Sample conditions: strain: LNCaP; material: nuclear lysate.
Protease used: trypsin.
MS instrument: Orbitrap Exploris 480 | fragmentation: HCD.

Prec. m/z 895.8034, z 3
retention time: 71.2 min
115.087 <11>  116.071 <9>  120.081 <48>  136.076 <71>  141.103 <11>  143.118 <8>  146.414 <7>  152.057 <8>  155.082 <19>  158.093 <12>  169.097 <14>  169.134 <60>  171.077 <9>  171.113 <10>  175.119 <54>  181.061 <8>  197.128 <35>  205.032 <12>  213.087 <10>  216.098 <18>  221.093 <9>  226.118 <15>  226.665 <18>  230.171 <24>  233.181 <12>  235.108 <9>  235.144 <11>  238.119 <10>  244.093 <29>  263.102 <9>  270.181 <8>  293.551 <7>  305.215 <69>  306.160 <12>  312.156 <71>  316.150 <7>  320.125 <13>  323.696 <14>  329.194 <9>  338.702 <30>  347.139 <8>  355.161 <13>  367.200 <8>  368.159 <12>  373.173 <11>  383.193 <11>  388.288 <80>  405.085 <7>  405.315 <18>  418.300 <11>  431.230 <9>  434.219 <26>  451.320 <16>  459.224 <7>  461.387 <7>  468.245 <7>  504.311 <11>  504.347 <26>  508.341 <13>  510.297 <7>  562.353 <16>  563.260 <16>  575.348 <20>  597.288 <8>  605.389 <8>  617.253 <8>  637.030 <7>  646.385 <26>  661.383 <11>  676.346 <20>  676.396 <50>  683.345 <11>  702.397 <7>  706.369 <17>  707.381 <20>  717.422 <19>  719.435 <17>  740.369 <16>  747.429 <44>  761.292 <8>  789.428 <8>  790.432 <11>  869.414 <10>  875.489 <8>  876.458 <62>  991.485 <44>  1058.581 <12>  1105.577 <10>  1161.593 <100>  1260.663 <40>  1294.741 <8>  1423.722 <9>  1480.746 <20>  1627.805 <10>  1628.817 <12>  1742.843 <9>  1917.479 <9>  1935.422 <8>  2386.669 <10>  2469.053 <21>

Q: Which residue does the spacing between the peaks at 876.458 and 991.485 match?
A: The distance between the peaks is 115.027, which fits the residue mass of aspartate (D), 115.027.

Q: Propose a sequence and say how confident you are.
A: NEK(tmtpro)APVDFGYVGIDSILEQMR [99%]

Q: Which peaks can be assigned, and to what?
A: {"175.119": "y1 +R", "306.160": "y2 +M", "434.219": "y3 +Q", "563.260": "y4 +E", "676.346": "y5 +L", "789.428": "y6 +I", "876.458": "y7 +S", "991.485": "y8 +D", "1161.593": "y10 +GI", "1260.663": "y11 +V", "1423.722": "y12 +Y", "1480.746": "y13 +G", "1627.805": "y14 +F", "1742.843": "y15 +D", "244.093": "b2 +NE", "676.396": "b3 +K(tmtpro)", "338.702": "b3(2+)", "747.429": "b4 +A", "1058.581": "b7 +PVD", "158.093": "y1-17", "216.098": "a2", "719.435": "a4", "270.181": "internal-VGI", "312.156": "internal-PVD", "316.150": "internal-IDS", "320.125": "internal-DFG", "368.159": "internal-FGY", "373.173": "internal-GIDS", "383.193": "internal-APVD", "459.224": "internal-PVDF", "120.081": "imm. F", "136.076": "imm. Y", "305.215": "cleaved tag", "1628.817": "y14 13C"}

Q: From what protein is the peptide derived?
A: Septin-9 (SEPTIN9, Q9UHD8), residues 269 to 289.